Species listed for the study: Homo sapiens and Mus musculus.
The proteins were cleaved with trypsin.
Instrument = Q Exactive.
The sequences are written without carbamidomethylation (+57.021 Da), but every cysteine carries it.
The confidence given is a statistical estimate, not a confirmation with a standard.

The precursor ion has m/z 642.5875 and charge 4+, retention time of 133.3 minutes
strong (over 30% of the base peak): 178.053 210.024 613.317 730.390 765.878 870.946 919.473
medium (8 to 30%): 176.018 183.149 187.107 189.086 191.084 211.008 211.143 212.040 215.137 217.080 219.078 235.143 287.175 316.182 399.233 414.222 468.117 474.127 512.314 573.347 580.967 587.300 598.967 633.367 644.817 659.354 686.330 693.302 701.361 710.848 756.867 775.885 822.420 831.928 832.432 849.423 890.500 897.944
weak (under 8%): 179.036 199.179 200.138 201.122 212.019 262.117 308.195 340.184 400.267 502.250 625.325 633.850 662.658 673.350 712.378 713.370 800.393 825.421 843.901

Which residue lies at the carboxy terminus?
R = arginine.

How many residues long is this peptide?
A total of 22 residues.

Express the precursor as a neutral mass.
It comes to 2566.321 Da, via (m/z − 1.00728) × 4.

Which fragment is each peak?
183.149 [int(PI-CO)], 191.084 [a2], 211.143 [int(PI)], 219.078 [b2], 287.175 [y4++], 308.195 [int(PPI)], 340.184 [int(PIE)], 399.233 [int(IRE)], 414.222 [b8++], 502.250 [y7++], 573.347 [y4], 580.967 [y14+++], 587.300 [y9++], 613.317 [y15+++], 644.817 [y10++], 659.354 [b6], 701.361 [y11++], 712.378 [b7-H2O], 713.370 [b7-NH3], 730.390 [b7], 756.867 [y12-H2O++], 765.878 [y12++], 800.393 [y6-NH3], 822.420 [y13++], 870.946 [y14++], 919.473 [y15++]

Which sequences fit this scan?
SMLKQAAPPIELDAVWEDIRER (0.99)

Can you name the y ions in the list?
y4, y7, y9, y10, y11, y12, y13, y14 and y15.

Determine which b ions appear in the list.
b2, b6, b7 and b8.